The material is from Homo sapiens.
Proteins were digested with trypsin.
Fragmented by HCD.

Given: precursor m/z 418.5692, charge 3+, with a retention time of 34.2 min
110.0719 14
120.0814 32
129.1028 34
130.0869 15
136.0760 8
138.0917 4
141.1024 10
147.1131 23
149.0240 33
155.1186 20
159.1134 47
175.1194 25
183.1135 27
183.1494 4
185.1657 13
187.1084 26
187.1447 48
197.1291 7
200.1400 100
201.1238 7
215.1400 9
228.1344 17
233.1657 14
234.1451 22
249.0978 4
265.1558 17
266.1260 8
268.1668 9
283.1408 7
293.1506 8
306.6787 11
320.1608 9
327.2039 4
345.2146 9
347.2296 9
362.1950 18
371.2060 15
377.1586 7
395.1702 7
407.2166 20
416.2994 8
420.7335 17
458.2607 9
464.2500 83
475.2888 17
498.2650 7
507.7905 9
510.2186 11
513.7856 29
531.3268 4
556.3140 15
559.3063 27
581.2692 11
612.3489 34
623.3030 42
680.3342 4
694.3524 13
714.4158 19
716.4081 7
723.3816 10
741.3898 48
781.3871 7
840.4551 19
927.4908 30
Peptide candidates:
#1 NLVSVEHQLSK (prob. 99%)
Intensity explained: 58%; Bonds covered: 9 of 10; From protein: Neurotrophin receptor-interacting factor homolog (ZNF274, Q96GC6); Location: 49-59; Organism: Homo sapiens; Neutral mass: 1252.686 Da
Assignments:
- 200.1400: a2
- 464.2500: y8^2
- 741.3898: y6
- 159.1134: internal VS-CO
- 612.3489: y5
- 129.1028: y1-H2O
- 927.4908: y8
- 513.7856: y9^2
- 183.1135: internal LS-H2O
- 187.1084: internal VS
- 147.1131: y1
- 234.1451: y2
- 840.4551: y7
- 362.1950: y6-H2O^2
- 475.2888: y4
- 420.7335: y7^2
- 228.1344: b2
- 130.0869: y1-NH3
- 110.0719: Imm-H
- 306.6787: y5^2
- 723.3816: y6-H2O
- 347.2296: y3
- 458.2607: y4-NH3
- 266.1260: internal HQ
- 395.1702: internal EHQ
- 201.1238: internal LS
- 377.1586: internal EHQ-H2O
- 327.2039: b3